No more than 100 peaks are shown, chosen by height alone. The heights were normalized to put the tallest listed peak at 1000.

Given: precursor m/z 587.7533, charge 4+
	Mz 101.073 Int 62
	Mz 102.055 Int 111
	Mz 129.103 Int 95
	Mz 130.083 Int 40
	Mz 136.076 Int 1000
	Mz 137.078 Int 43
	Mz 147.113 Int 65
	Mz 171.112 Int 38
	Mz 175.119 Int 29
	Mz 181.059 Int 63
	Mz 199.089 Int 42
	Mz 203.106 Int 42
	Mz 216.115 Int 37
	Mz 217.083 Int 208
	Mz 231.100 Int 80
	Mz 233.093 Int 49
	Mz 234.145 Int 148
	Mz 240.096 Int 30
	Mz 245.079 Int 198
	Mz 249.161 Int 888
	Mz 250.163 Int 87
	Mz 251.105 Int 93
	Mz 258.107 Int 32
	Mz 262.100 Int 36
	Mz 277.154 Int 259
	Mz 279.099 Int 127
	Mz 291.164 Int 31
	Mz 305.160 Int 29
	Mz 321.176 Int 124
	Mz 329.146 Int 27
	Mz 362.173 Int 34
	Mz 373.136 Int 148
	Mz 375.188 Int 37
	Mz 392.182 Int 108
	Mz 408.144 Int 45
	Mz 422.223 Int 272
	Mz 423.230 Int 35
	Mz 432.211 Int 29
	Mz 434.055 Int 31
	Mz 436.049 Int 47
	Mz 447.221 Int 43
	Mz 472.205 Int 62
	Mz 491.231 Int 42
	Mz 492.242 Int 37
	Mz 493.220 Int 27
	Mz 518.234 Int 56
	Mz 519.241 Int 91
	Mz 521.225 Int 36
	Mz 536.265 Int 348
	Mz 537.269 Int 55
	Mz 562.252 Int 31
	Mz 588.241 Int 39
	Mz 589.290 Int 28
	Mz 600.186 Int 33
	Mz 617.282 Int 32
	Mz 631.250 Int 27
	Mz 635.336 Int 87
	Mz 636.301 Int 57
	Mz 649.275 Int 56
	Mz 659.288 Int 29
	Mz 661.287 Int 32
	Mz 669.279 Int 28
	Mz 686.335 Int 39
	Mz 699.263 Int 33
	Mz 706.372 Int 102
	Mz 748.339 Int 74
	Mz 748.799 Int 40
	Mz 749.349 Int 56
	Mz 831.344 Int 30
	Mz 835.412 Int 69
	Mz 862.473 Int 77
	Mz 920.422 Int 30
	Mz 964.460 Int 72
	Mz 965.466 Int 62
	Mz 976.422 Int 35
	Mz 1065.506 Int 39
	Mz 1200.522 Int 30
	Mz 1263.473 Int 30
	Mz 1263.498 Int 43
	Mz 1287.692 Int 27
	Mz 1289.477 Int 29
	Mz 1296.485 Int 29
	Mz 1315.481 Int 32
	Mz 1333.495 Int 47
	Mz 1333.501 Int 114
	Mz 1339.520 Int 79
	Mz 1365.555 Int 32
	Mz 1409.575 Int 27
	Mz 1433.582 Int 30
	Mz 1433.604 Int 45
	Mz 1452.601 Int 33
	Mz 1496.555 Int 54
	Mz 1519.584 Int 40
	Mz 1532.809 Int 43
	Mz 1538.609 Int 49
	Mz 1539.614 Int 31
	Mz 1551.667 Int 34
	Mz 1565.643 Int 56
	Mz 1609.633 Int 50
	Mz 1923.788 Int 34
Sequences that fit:
- DDEERDKDVDYASSSMPSSSK, 90%
Modified residues: none
Molecular formula: C93H146N26O43S
Calculated monoisotopic mass: 2346.9758 Da
Intensity explained: 23%
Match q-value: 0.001
Order not shown by the fragments: D1-S13, M16-S18
Peak assignments: y1 (147.113), y2 (234.145), y3 (321.176), y6 (636.301), y7++ (362.173), b13 (1538.609), y1-H2O (129.103), b12-H2O (1433.582), b17-NH3 (1923.788), E immonium (102.055), Y immonium (136.076), Y immonium iso1 (137.078), b13 iso1 (1539.614)

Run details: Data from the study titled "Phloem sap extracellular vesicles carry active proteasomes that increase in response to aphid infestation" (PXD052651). The analysed material came from Cucumis melo var. momordica. Proteins were proteolysed with trypsin. The experiment used TripleTOF 5600 as its mass spectrometer.